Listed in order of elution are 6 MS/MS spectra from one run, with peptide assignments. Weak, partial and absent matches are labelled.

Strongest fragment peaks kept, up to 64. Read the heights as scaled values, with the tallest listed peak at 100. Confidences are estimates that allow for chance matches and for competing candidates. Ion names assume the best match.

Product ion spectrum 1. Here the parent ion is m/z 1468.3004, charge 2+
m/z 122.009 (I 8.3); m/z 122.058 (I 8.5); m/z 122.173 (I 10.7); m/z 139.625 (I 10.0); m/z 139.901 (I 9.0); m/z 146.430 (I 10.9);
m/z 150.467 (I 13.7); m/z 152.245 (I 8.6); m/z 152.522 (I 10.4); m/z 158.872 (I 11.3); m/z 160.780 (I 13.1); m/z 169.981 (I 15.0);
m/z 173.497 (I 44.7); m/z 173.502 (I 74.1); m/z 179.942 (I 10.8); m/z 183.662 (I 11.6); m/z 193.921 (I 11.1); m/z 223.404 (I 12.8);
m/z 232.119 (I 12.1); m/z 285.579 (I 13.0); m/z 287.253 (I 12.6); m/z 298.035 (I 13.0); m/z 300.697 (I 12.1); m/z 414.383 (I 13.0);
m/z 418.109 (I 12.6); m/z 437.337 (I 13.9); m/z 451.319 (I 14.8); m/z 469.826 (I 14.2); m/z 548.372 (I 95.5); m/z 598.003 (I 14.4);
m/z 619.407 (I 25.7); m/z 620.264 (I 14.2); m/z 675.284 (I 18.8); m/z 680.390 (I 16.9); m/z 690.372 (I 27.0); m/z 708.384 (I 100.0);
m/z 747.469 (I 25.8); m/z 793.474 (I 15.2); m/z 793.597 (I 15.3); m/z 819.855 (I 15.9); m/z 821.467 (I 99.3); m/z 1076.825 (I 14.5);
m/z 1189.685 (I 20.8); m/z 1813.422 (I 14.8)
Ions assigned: y1 +K(tmtpro) (451.319), y2 +P (548.372), y3 +A (619.407), y4 +Q (747.469), y9 (1189.685), b4 (708.384), b5 +I (821.467), b4-H2O (690.372), a4 (680.390), a5 (793.474)
First choice: (tmtpro)-STSQIPNASSSPTALANGTVQAPK(tmtpro) - strong
Theoretical neutral mass: 2934.5908 Da; Matched intensity: 46%

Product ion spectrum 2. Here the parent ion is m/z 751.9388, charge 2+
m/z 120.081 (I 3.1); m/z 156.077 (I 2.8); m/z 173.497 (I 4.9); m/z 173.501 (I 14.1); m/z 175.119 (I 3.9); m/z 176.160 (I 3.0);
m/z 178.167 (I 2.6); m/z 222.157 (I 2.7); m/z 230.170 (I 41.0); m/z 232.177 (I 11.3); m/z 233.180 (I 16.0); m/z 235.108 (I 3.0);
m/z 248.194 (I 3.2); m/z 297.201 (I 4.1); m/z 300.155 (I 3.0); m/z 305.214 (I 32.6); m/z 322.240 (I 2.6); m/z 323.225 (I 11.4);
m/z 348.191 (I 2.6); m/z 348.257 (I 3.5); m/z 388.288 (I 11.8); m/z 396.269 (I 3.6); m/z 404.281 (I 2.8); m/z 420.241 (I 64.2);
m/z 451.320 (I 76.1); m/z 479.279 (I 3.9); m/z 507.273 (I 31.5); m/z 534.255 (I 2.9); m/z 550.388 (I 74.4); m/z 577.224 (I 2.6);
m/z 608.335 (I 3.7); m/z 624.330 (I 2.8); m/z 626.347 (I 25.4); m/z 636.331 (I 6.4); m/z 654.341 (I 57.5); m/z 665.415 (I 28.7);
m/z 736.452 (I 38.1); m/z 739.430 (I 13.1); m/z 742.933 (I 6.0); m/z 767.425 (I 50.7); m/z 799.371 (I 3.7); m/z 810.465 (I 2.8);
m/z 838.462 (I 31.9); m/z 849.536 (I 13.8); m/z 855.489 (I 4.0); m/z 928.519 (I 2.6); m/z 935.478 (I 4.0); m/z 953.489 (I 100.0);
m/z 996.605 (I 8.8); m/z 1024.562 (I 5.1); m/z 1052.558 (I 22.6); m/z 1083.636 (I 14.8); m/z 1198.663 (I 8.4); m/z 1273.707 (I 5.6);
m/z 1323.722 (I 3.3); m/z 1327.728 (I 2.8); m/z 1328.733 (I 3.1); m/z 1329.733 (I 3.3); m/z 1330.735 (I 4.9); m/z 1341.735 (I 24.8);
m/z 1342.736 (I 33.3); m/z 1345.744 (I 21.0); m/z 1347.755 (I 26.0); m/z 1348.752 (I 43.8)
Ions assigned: y1 +K(tmtpro) (451.320), y2 +V (550.388), y3 +D (665.415), y4 +A (736.452), y5 +L (849.536), y6 +F (996.605), y7 +S (1083.636), b1 +(tmtpro)-D (420.241), b2 +S (507.273), b3 +F (654.341), b4 +L (767.425), b5 +A (838.462), b6 +D (953.489), b7 +V (1052.558), b3-H2O (636.331), b6-H2O (935.478), a2 (479.279), a3 (626.347), a4 (739.430), a5 (810.465), a7 (1024.562), precursor-H2O²⁺ (742.933), int(SF) (235.108), int(LAD) (300.155), int(SFL) (348.191), immonium F (120.081), whole tag (305.214)
First choice: (tmtpro)-DSFLADVK(tmtpro) - very strong
Theoretical neutral mass: 1501.8637 Da; Matched intensity: 68%

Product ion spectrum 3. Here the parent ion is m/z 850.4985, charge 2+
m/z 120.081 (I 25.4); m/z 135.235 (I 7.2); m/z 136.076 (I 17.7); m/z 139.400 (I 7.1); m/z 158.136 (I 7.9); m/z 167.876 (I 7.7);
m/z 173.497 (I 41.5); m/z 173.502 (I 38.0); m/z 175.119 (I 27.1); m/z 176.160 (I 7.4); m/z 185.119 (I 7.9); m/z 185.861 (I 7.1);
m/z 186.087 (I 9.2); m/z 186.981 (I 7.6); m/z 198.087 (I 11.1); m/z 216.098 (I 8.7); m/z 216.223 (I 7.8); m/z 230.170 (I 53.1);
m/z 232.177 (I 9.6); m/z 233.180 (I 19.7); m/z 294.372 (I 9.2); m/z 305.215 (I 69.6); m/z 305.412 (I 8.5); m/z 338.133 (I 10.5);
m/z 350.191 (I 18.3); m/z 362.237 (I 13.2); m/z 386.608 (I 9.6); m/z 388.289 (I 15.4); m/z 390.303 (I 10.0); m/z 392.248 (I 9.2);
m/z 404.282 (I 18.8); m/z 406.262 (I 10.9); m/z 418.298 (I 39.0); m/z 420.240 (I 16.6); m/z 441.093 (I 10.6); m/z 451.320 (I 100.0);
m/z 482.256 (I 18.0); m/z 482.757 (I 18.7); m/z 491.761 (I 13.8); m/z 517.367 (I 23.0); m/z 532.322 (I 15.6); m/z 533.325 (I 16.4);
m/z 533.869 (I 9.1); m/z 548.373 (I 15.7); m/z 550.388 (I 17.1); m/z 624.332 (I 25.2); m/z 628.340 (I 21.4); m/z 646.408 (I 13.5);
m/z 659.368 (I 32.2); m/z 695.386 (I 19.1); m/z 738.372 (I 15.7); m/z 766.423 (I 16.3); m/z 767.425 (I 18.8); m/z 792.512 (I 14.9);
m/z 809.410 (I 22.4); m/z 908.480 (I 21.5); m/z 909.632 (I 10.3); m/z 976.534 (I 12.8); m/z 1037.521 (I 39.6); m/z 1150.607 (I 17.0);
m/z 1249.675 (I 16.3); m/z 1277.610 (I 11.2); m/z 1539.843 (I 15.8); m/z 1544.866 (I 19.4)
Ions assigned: y1 +K(tmtpro) (451.320), y2 +V (550.388), y4 +EL (792.512), b1 +(tmtpro)-G (362.237), b3 +FD (624.332), b4 +N (738.372), b5 +A (809.410), b6 +V (908.480), b7 +E (1037.521), b8 +L (1150.607), b9 +V (1249.675), immonium F (120.081), whole tag (305.215)
First choice: (tmtpro)-GFDNAVELVK(tmtpro) - very strong
Theoretical neutral mass: 1698.9802 Da; Matched intensity: 33%

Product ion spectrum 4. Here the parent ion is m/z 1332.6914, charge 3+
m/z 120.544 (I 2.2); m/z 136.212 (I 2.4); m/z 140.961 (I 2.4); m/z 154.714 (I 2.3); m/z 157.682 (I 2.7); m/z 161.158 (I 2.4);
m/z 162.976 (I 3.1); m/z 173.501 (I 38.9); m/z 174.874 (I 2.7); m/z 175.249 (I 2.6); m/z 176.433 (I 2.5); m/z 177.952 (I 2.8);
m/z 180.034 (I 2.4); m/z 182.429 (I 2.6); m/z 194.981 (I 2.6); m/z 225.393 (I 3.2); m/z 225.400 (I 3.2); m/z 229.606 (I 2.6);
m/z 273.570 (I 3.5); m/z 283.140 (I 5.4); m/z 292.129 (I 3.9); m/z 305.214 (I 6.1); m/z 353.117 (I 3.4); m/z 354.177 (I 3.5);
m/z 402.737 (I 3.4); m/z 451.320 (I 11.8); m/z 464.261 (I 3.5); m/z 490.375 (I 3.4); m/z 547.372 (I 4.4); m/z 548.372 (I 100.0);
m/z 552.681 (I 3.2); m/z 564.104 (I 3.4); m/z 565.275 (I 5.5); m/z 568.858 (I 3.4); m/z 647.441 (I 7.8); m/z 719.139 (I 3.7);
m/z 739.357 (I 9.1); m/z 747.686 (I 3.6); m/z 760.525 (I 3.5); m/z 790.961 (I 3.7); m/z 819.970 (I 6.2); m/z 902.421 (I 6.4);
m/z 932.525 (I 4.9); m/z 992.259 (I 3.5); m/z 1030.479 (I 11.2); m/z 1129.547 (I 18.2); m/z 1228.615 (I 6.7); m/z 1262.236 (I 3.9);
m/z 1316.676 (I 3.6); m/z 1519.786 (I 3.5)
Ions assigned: y1 +K(tmtpro) (451.320), y2 +P (548.372), y3 +V (647.441), y4 +L (760.525), y12²⁺ (790.961), b4 (739.357), b5 +Y (902.421), b6 +Q (1030.479), b7 +V (1129.547), b8 +V (1228.615), int(PQG) (283.140), int(YQ) (292.129), int(QPQ) (354.177), int(PQGPGQ) (565.275), whole tag (305.214)
First choice: (tmtpro)-FGDDYQVVTTSSSGSGLQPQGPGQGPQQQLVPK(tmtpro) - strong
Theoretical neutral mass: 3995.0522 Da; Matched intensity: 58%

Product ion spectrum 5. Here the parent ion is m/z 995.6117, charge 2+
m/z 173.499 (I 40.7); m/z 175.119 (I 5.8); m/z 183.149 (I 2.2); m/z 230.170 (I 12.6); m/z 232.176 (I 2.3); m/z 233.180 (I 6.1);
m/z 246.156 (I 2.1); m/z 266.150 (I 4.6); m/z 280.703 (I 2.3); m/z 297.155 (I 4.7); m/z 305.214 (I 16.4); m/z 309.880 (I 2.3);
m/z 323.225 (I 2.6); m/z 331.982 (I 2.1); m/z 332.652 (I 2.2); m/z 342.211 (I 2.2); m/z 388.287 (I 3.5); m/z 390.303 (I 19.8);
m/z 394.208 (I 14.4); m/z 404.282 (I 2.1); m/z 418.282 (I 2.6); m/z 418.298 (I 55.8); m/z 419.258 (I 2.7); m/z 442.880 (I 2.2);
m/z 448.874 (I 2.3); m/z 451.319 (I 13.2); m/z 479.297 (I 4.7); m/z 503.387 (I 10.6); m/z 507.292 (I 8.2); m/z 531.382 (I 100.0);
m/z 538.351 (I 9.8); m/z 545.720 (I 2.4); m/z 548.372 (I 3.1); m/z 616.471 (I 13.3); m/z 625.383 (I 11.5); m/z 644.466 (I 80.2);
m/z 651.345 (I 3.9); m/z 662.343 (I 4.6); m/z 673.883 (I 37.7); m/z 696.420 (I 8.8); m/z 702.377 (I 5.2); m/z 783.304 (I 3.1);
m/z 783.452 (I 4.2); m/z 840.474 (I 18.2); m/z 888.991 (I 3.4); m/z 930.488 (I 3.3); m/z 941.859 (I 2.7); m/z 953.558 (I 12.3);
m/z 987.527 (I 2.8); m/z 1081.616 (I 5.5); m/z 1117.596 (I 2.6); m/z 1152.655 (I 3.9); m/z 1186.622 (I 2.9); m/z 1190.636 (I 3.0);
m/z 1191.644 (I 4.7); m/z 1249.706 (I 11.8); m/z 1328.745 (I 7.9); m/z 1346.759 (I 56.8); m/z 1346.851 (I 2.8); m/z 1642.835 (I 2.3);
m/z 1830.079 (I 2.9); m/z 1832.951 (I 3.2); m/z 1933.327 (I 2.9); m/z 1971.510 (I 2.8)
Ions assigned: y1 +K(tmtpro) (451.319), y2 +S (538.351), y3 +S (625.383), y4 +A (696.420), y5 +S (783.452), y6 +G (840.474), y7 +I (953.558), y8 +Q (1081.616), y9 +A (1152.655), y10 +P (1249.706), y11 +P (1346.759), y11²⁺ (673.883), b1 +(tmtpro)-L (418.298), b2 +L (531.382), b3 +L (644.466), y11-H2O (1328.745), a1 (390.303), a2 (503.387), a3 (616.471), int(PPA) (266.150), int(PAQ) (297.155), int(PPAQ) (394.208), int(PPAQI) (507.292), whole tag (305.214)
First choice: (tmtpro)-LLLPPAQIGSASSK(tmtpro) - very strong
Theoretical neutral mass: 1989.2120 Da; Matched intensity: 76%

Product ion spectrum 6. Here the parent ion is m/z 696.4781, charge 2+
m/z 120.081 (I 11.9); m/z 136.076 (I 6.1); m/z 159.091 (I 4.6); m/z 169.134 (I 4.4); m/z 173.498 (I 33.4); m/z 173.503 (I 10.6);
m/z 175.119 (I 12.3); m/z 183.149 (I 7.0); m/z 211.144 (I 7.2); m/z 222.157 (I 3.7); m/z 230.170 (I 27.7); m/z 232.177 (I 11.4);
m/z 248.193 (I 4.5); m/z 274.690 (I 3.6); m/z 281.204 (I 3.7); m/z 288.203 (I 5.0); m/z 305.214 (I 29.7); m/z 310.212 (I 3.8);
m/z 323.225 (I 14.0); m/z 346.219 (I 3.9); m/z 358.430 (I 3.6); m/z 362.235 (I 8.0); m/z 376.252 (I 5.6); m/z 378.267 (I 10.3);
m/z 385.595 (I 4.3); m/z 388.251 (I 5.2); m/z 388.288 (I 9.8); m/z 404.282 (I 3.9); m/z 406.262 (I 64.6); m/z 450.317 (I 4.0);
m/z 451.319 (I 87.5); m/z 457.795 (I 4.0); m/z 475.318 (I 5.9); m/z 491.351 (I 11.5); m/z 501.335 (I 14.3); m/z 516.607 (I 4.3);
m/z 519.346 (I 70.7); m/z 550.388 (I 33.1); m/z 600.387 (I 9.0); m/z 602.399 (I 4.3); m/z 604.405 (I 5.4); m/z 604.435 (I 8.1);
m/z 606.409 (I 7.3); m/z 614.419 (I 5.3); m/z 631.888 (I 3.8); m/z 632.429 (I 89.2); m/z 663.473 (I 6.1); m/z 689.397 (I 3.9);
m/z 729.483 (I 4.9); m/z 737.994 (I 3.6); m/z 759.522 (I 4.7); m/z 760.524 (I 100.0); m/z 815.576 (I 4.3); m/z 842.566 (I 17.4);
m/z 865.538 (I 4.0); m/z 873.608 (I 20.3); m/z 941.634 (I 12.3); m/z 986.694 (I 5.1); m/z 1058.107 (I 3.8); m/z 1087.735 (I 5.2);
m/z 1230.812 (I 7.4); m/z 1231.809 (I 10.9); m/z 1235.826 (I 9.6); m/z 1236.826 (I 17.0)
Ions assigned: y1 +K(tmtpro) (451.319), y3 +VL (663.473), y4 +P (760.524), y5 +L (873.608), y6 +L (986.694), b1 +(tmtpro)-T (406.262), b2 +L (519.346), b3 +L (632.429), b4 +P (729.483), b6 +VL (941.634), b2-H2O (501.335), b3-H2O (614.419), a1 (378.267), a2 (491.351), a3 (604.435), int(LP-CO) (183.149), int(LP) (211.144), int(LPV) (310.212), whole tag (305.214)
First choice: (tmtpro)-TLLPVLK(tmtpro) - very weak / (tmtpro)-LTLPVIK(tmtpro) - very weak / (tmtpro)-TLPLLVK(tmtpro) - very weak

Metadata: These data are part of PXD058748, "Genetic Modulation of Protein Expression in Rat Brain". The sample derives from Rattus norvegicus. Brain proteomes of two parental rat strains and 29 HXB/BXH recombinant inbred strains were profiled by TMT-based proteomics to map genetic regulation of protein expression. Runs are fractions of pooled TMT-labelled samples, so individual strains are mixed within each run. Sample details: material: whole brain. Protein digestion was performed with trypsin. Which instrument and fragmentation? Orbitrap Fusion and HCD.